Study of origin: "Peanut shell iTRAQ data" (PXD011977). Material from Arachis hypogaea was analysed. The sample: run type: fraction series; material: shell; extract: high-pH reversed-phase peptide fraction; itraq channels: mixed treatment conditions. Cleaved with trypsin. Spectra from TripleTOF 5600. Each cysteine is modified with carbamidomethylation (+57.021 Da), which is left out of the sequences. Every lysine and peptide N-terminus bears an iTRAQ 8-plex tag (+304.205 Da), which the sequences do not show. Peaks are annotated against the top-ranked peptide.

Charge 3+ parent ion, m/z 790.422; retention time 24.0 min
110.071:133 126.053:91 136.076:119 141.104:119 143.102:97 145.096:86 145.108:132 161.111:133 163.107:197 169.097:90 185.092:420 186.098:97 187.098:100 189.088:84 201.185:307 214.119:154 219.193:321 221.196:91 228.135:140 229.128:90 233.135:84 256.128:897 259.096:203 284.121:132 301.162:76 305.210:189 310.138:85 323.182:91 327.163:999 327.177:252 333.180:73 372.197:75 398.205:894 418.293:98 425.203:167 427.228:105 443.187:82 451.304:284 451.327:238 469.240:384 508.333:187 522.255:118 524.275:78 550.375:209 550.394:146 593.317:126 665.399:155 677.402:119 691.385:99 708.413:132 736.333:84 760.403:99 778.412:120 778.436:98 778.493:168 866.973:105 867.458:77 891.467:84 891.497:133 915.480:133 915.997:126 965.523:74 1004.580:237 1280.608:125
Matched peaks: 508.333: y(2) +GK; 708.413: y(4) +AE; 691.385: b(4); 778.412: b(5) +S; 891.497: b(6) +L; 1004.580: b(7) +L; 760.403: b(5)-H2O; 305.210: cleaved tag
Rank 1: SLEGSLLNGSAAADAAEGK
Match confidence: strong, 90%
Theoretical neutral mass: 2368.2695 Da
Explained intensity: 10%
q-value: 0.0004
Species: Arachis hypogaea
Neutral mass: 2368.244 Da